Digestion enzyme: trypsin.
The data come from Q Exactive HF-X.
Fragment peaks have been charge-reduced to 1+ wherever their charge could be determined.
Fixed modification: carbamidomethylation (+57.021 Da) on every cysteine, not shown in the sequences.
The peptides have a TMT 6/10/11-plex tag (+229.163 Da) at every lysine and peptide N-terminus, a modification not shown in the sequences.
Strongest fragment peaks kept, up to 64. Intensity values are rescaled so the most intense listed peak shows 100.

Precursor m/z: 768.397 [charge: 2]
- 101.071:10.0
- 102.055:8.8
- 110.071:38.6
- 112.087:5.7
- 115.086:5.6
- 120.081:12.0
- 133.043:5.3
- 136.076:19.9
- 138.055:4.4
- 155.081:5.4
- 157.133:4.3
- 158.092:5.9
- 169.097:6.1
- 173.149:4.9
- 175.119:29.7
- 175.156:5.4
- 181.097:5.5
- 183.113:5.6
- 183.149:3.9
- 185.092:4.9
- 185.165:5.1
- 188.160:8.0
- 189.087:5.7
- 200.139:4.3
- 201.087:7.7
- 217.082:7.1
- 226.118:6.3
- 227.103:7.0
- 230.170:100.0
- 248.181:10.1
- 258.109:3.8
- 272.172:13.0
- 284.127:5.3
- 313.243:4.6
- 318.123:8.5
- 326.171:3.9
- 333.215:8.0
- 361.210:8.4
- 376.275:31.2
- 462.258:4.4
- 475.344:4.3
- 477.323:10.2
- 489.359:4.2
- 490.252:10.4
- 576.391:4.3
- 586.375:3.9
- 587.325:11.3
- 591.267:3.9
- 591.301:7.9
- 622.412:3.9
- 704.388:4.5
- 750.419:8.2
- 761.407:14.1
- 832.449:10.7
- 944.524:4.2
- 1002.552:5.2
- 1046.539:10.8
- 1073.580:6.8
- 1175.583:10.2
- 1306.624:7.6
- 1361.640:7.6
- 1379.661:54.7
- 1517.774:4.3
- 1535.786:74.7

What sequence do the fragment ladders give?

For precursor m/z 768.397 and charge 2+: neutral mass 1534.779 Da.

y ladder as read from the C-terminus, with water plus a proton (19.018) as the base:
y1 175.119: +156.101 = R
y? 591.267: +416.148 = an unread stretch
y? 1046.539: +455.272 = an unread stretch
y? 1175.583: +129.044 = E
Remainder from the last y ion to MH+: 360.20 = M with the terminal +229.16

b ions in order from the N-terminus, measured from a proton (1.007):
b1 361.210: +360.203 = M with the terminal +229.16
b2 490.252: +129.042 = E
b3 591.301: +101.049 = T
b4 704.388: +113.087 = L/I
b5 761.407: +57.019 = G
b6 832.449: +71.042 = A
b8 1002.552: +170.103 = possibly A + V, or G + L/I
b9 1073.580: +71.028 = A
From the end of the b ladder to the whole peptide (MH+, less water): 444.20 = an unread stretch

The complement of y 591.267 lies 113.08 from b 832.449: L/I
The complement of y 591.267 lies 57.02 from b 1002.552: G
The complement of y 175.119 lies 288.10 from b 1073.580: possibly C(+57.02) + Q

That gives METLGALGA[gap 288.10]R; these steps do not settle the rest. Leu and Ile weigh the same, so both are written L.

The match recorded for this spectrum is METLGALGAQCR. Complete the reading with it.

The gap of 288.10 is QC(cam), calculated 288.089.
Its calculated mass is 1534.780 Da, and the precursor gives 1534.779.

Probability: 99%
Marked peaks:
m/z 101.071: imm(Q)
m/z 102.055: imm(E)
m/z 112.087: imm(R-NH3)
m/z 133.043: imm(C(cam))
m/z 158.092: y1-NH3
m/z 175.119: y1
m/z 230.170: intact tag
m/z 318.123: y2-NH3
m/z 333.215: a1
m/z 361.210: b1
m/z 462.258: a2
m/z 490.252: b2
m/z 591.267: y5
m/z 591.301: b3
m/z 704.388: b4
m/z 761.407: b5
m/z 832.449: b6
m/z 1002.552: b8
m/z 1046.539: y10
m/z 1073.580: b9
m/z 1175.583: y11
m/z 1535.786: precursor